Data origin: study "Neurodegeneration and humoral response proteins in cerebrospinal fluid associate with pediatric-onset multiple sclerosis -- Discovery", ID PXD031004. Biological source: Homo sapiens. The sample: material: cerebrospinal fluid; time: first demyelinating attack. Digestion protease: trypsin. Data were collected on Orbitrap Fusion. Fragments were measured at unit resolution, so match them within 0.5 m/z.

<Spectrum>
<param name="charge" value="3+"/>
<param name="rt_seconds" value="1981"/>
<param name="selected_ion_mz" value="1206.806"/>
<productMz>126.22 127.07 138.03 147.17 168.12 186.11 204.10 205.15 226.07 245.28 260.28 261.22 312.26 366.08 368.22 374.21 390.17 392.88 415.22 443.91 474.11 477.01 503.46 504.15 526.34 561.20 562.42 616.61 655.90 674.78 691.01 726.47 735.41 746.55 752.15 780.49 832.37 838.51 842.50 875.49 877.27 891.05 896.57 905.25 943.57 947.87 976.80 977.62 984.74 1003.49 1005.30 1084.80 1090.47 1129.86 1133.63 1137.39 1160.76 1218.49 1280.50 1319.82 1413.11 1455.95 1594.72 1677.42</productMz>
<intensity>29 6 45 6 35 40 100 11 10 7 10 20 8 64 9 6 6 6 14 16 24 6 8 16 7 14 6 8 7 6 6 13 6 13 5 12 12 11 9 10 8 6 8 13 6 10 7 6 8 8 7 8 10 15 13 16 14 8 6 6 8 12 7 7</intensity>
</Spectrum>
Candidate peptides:
1) MQEDEFDQGNQEQEDNSNAEM(ox)EEENASNVNK, 0.90
Mods: oxidation on M21
Monoisotopic mass: 3617.3914 Da
Intensity explained: 23%
Backbone bonds with an ion: 13 of 30
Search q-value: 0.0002
From protein: SPARC-like protein 1 (SPARCL1, Q14515)
Residues: 256-286
Organism: Homo sapiens
Neutral mass: 3617.396 Da
Identified fragments: y1 +K = 147.17, y2 +N = 261.22, y4 +NV = 474.11, y5 +S = 561.20, y7 +NA = 746.55, y8 +E = 875.49, y10 +EE = 1133.63, y11 +M(ox) = 1280.50, y14 +NAE = 1594.72, y19++ = 1084.80, b2 +MQ = 260.28, b4 +ED = 504.15, b6 +EF = 780.49, b12++ = 726.47, y15-H2O++ = 832.37, b7-H2O = 877.27, b8-H2O = 1005.30